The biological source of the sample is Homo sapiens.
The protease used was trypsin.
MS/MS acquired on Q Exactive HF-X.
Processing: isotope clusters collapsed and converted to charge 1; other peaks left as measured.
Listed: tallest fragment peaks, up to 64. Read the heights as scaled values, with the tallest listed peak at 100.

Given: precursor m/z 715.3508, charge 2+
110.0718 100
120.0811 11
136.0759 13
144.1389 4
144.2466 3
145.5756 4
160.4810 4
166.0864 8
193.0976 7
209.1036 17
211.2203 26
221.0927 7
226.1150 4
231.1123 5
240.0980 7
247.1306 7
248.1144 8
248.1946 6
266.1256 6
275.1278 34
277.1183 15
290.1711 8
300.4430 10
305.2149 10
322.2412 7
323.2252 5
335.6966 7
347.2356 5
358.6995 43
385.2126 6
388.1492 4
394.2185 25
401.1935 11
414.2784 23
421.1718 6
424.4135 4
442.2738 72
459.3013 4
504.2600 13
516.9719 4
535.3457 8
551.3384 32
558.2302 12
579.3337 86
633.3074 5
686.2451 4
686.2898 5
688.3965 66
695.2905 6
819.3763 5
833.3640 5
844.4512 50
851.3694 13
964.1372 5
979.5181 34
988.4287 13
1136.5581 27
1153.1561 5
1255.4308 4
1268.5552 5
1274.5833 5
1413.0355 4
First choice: (tmtpro)-HHHAGYEQF
Conf.: near certain
Monoisotopic mass: 1428.6859 Da; Explained intensity: 70%; Cleavages seen: 7 of 8; Protein: Lysosome-associated membrane glycoprotein 2 (LAMP2, P13473); Position in protein: 402-410; Species: Homo sapiens; Observed mass: 1428.687 Da; Residues the ladder does not order: H3-A4
Assigned peaks:
110.0718 100 immonium H
120.0811 11 immonium F
136.0759 13 immonium Y
144.1389 4 n/a
144.2466 3 n/a
145.5756 4 n/a
160.4810 4 n/a
166.0864 8 y1
193.0976 7 internal GY-CO
209.1036 17 internal HA
211.2203 26 n/a
221.0927 7 internal GY
226.1150 4 n/a
231.1123 5 n/a
240.0980 7 n/a
247.1306 7 internal HH-CO
248.1144 8 n/a
248.1946 6 n/a
266.1256 6 internal HAG
275.1278 34 internal HH
277.1183 15 y2-NH3
290.1711 8 n/a
300.4430 10 n/a
305.2149 10 intact tag
322.2412 7 n/a
323.2252 5 n/a
335.6966 7 n/a
347.2356 5 n/a
358.6995 43 n/a
385.2126 6 b4-H2O²⁺
388.1492 4 n/a
394.2185 25 b4²⁺
401.1935 11 n/a
414.2784 23 a1
421.1718 6 internal YEQ
424.4135 4 n/a
442.2738 72 b1
459.3013 4 n/a
504.2600 13 b6²⁺
516.9719 4 n/a
535.3457 8 n/a
551.3384 32 a2
558.2302 12 n/a
579.3337 86 b2
633.3074 5 n/a
686.2451 4 n/a
686.2898 5 n/a
688.3965 66 a3
695.2905 6 n/a
819.3763 5 n/a
833.3640 5 y7-H2O
844.4512 50 b5
851.3694 13 y7
964.1372 5 n/a
979.5181 34 n/a
988.4287 13 y8
1136.5581 27 b7
1153.1561 5 n/a
1255.4308 4 n/a
1268.5552 5 n/a
1274.5833 5 n/a
1413.0355 4 n/a